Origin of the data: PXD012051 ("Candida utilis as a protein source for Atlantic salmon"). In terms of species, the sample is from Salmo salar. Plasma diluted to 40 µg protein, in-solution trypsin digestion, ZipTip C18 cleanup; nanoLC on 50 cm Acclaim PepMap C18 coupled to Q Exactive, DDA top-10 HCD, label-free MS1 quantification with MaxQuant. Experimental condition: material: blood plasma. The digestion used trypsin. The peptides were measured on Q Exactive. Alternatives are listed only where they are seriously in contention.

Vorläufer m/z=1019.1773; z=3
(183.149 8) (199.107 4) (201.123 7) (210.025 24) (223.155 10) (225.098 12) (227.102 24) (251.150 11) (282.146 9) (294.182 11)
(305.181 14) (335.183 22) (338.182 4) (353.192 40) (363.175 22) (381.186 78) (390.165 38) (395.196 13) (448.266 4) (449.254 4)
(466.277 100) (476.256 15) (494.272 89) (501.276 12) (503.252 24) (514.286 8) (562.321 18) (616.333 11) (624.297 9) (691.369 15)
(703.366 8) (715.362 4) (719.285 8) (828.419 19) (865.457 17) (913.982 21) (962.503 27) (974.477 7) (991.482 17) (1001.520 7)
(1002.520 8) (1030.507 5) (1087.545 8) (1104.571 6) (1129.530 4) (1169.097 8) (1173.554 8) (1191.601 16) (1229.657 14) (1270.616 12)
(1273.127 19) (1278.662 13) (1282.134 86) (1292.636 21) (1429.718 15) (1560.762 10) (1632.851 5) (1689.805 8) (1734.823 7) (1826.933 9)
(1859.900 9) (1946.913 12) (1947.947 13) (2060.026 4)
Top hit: VGSHIPEYLLSGLEMHTSLYHESGLSAK, 0.99
Elemental formula: C136H211N35O43S
Theoretical neutral mass: 3054.5121 Da
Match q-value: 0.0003
Observed mass: 3054.510 Da
Order not shown by the fragments: V1-H4, P6-L9, G12-L13, S23-L25, S26-K28
Fragment ions:
(183.149 8) [none] (199.107 4) [int(PE-CO)] (201.123 7) [y2-NH3] (210.025 24) [none] (223.155 10) [int(HI-CO)] (225.098 12) [int(SH)] (227.102 24) [int(PE)] (251.150 11) [int(HI)] (282.146 9) [none] (294.182 11) [none]
(305.181 14) [y3] (335.183 22) [none] (338.182 4) [int(SHI)] (353.192 40) [a4] (363.175 22) [b4-H2O] (381.186 78) [b4] (390.165 38) [int(PEY)] (395.196 13) [none] (448.266 4) [none] (449.254 4) [none]
(466.277 100) [a5] (476.256 15) [b5-H2O] (494.272 89) [b5] (501.276 12) [none] (503.252 24) [int(IPEY)] (514.286 8) [none] (562.321 18) [y6] (616.333 11) [int(PEYLL)] (624.297 9) [none] (691.369 15) [y7]
(703.366 8) [int(PEYLLS)] (715.362 4) [y13 2+] (719.285 8) [none] (828.419 19) [y8] (865.457 17) [none] (913.982 21) [none] (962.503 27) [none] (974.477 7) [none] (991.482 17) [y9] (1001.520 7) [none]
(1002.520 8) [none] (1030.507 5) [y19 2+] (1087.545 8) [y10-NH3] (1104.571 6) [y10] (1129.530 4) [none] (1169.097 8) [none] (1173.554 8) [none] (1191.601 16) [y11] (1229.657 14) [none] (1270.616 12) [none]
(1273.127 19) [y23-NH3 2+] (1278.662 13) [none] (1282.134 86) [b23-H2O 2+] (1292.636 21) [y12] (1429.718 15) [y13] (1560.762 10) [y14] (1632.851 5) [none] (1689.805 8) [y15] (1734.823 7) [none] (1826.933 9) [none]
(1859.900 9) [y17] (1946.913 12) [y18] (1947.947 13) [none] (2060.026 4) [y19]